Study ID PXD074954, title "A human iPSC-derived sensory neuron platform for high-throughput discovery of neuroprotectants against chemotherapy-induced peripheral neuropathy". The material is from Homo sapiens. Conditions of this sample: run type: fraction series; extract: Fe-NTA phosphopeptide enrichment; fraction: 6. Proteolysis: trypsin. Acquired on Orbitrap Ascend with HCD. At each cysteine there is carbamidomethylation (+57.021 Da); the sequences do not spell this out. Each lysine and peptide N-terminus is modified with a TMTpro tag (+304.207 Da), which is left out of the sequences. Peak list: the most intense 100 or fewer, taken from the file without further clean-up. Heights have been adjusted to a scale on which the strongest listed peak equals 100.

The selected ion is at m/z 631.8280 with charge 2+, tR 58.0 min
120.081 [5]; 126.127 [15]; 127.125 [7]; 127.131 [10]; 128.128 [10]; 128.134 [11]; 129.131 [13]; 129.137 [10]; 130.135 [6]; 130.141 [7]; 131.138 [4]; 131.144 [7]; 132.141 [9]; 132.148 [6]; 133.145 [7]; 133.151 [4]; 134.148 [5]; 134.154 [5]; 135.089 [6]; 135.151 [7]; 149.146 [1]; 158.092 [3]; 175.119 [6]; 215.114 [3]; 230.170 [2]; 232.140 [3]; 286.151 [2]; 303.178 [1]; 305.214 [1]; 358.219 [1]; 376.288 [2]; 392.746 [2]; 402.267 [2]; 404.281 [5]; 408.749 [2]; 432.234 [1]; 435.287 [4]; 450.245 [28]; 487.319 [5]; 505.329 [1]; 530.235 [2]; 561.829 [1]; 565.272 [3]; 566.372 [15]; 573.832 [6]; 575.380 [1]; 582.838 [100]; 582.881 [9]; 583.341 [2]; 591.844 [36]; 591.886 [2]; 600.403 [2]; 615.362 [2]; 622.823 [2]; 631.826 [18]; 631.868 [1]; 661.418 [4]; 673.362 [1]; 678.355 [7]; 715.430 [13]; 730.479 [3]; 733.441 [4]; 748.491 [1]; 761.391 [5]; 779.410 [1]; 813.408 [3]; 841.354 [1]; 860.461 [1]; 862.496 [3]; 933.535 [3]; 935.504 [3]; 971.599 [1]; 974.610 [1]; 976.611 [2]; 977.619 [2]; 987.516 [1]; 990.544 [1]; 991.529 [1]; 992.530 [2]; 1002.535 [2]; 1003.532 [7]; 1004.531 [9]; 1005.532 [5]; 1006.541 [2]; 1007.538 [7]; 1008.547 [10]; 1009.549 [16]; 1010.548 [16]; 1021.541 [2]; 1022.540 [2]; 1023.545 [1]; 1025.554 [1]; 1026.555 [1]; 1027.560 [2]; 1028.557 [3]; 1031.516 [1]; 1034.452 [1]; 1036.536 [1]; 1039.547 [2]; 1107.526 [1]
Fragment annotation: y1 +R at 175.119; y2 +G at 232.140; y3 +A at 303.178; y4 +F at 450.245; y5 +D at 565.272; y6 +I at 678.355; b1 +V at 404.281; b4 +T[Phospho]ID at 813.408; b6 +FA at 1031.516; y1-NH3 at 158.092; y2-NH3 at 215.114; y3-NH3 at 286.151; y4-H2O at 432.234; y7-H3PO4 at 761.391; y7-H2O at 841.354; b2-H3PO4 at 487.319; b3-H3PO4 at 600.403; b4-H3PO4 at 715.430; b5-H3PO4 at 862.496; b6-H3PO4 at 933.535; a1 at 376.288; parent-H3PO4^2+ at 582.838; parent-H2O^2+ at 622.823; parent^2+ at 631.826; Imm-F at 120.081; intact tag at 305.214; reporter at 126.127; reporter at 127.125; reporter at 127.131; reporter at 128.128; reporter at 128.134; reporter at 129.131; reporter at 129.137; reporter at 130.135; reporter at 130.141; reporter at 131.138; reporter at 131.144; reporter at 132.141; reporter at 132.148; reporter at 133.145; reporter at 133.151; reporter at 134.148; reporter at 134.154; reporter at 135.151; parent-H3PO4^2+ isotope at 583.341
Best candidate: VT[Phospho]IDFAGR (99%)
Calculated monoisotopic mass: 1261.6392 Da | Error: +1.7 ppm | Cleavages seen: 7 of 7 | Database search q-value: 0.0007 | Taxon: Homo sapiens | Order not shown by the fragments: none